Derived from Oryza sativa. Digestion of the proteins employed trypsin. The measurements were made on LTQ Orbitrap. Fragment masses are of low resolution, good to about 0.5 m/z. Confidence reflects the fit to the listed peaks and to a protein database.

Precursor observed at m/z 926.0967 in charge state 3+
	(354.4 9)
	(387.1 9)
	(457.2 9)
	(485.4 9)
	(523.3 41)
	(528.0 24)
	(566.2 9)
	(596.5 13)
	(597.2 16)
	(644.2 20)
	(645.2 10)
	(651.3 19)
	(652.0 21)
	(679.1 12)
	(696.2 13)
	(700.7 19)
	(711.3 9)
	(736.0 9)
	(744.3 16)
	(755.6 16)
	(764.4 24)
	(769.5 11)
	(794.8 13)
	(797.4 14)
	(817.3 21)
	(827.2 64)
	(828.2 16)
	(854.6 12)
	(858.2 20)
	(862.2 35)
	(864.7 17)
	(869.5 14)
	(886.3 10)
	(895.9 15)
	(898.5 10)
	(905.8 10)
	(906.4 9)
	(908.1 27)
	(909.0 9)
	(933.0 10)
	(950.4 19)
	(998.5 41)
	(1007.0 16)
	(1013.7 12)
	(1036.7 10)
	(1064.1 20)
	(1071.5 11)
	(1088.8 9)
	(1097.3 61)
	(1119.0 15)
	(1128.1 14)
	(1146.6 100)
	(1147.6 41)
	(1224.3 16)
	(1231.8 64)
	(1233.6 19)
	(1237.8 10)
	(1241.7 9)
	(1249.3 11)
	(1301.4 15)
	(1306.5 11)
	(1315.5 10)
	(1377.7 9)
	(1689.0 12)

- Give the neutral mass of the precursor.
  Using (m/z − 1.00728) × 3, the mass is 2775.268 Da.

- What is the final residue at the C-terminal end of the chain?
  Lysine (K).

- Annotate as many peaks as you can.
  523.3 is y4 | 651.3 is y5 +Q | 764.4 is y6 +L | 1306.5 is y11 | 797.4 is y14++ +GDD | 1097.3 is y19++ | 1146.6 is y20++ +V | 1231.8 is y22++ +GL | 485.4 is b6 | 827.2 is b9 +VNE | 736.0 is b15++ | 886.3 is b18++ +GQD | 950.4 is b19++ +E | 1007.0 is b20++ +L | 1315.5 is b25++ | 828.2 is b9 13C

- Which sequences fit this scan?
    ADGAGLVNEDLKGDDGQDELLQNDFK (secure)

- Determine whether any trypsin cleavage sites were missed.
  1 altogether: after K12.